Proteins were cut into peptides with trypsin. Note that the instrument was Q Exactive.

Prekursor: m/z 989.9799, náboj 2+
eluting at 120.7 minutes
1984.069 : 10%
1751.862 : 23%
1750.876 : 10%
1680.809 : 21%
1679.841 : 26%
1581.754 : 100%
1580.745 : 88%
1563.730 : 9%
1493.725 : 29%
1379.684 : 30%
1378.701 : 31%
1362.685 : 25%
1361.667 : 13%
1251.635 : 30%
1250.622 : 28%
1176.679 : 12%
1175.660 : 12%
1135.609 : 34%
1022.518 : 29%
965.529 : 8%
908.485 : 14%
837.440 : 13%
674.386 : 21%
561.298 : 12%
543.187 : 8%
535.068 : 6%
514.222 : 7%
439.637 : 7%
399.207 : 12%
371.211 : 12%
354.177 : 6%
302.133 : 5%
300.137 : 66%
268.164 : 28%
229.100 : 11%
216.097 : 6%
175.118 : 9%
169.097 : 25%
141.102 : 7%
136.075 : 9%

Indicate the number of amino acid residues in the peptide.
Residue count: 18.

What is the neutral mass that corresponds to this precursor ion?
1977.945 Da, calculated as (m/z − 1.00728) × 2.

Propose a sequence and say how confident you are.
{"MPAVSDQDLNAYLAEVSR": 0.99}

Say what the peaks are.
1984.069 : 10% ?
1751.862 : 23% ?
1750.876 : 10% y16
1680.809 : 21% ?
1679.841 : 26% y15
1581.754 : 100% y14 isotope
1580.745 : 88% y14
1563.730 : 9% y14-NH3
1493.725 : 29% y13
1379.684 : 30% ?
1378.701 : 31% y12
1362.685 : 25% ?
1361.667 : 13% y12-NH3
1251.635 : 30% y11 isotope
1250.622 : 28% y11
1176.679 : 12% ?
1175.660 : 12% ?
1135.609 : 34% y10
1022.518 : 29% y9
965.529 : 8% ?
908.485 : 14% y8
837.440 : 13% y7
674.386 : 21% y6
561.298 : 12% y5
543.187 : 8% ?
535.068 : 6% ?
514.222 : 7% ?
439.637 : 7% ?
399.207 : 12% b4
371.211 : 12% a4
354.177 : 6% ?
302.133 : 5% internal-VSD
300.137 : 66% b3
268.164 : 28% internal-PAV
229.100 : 11% b2
216.097 : 6% ?
175.118 : 9% y1
169.097 : 25% internal-PA
141.102 : 7% internal-PA-CO
136.075 : 9% Imm-Y

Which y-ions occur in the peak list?
y1, y5, y6, y7, y8, y9, y10, y11, y12, y13, y14, y15 and y16.

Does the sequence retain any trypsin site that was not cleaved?
Count: 0.

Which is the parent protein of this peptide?
PLXNA (MEDL_46096, A0A8S3TIR9), residues 1688 to 1705; the same sequence is also encoded elsewhere (other genes: 2).